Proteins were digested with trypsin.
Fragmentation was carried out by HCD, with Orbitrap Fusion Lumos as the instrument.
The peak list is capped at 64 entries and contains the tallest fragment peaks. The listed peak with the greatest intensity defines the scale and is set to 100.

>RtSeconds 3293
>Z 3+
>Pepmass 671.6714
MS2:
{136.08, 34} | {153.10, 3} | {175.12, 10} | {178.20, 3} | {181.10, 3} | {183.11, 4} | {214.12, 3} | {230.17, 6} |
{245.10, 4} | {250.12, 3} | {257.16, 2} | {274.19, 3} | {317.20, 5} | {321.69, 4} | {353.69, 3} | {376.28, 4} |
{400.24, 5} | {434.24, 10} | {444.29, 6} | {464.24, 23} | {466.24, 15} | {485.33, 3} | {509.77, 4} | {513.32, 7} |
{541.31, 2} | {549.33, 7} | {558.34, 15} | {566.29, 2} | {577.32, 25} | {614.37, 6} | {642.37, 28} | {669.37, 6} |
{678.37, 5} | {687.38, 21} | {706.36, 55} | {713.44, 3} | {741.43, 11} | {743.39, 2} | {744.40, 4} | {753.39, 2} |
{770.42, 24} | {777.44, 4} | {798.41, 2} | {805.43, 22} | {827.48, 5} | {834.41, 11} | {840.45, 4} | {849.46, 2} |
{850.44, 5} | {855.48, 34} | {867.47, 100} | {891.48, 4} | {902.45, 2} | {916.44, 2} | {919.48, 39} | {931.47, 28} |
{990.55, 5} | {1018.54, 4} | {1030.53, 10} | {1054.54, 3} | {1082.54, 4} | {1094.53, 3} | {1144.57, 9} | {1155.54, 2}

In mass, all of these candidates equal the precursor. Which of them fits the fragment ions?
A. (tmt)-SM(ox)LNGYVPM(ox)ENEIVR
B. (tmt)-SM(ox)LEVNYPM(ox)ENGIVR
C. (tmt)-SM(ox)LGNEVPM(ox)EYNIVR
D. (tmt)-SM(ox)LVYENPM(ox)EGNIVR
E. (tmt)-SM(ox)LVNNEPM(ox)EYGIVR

Choice B ((tmt)-SM(ox)LEVNYPM(ox)ENGIVR).

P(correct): 99%
Explained peaks: [(136.08, "imm. Y"), (175.12, "y1"), (214.12, "int(VN)"), (230.17, "intact tag"), (245.10, "int(PM(ox))"), (257.16, "y2-NH3"), (274.19, "y2"), (317.20, "b1"), (400.24, "b2-CH4SO"), (434.24, "y8-CH4SO(2+)"), (444.29, "y4"), (464.24, "b2"), (466.24, "y8(2+)"), (513.32, "b3-CH4SO"), (541.31, "y5-NH3"), (549.33, "a3"), (558.34, "y5"), (577.32, "b3"), (642.37, "b4-CH4SO"), (669.37, "y6-H2O"), (678.37, "a4"), (687.38, "y6"), (706.36, "b4"), (741.43, "b5-CH4SO"), (770.42, "y7-CH4SO"), (777.44, "a5"), (805.43, "b5"), (834.41, "y7"), (855.48, "b6-CH4SO"), (867.47, "y8-CH4SO"), (891.48, "a6"), (902.45, "b6-NH3"), (919.48, "b6"), (931.47, "y8"), (1018.54, "b7-CH4SO"), (1030.53, "y9-CH4SO"), (1054.54, "a7"), (1082.54, "b7"), (1094.53, "y9"), (1144.57, "y10-CH4SO")]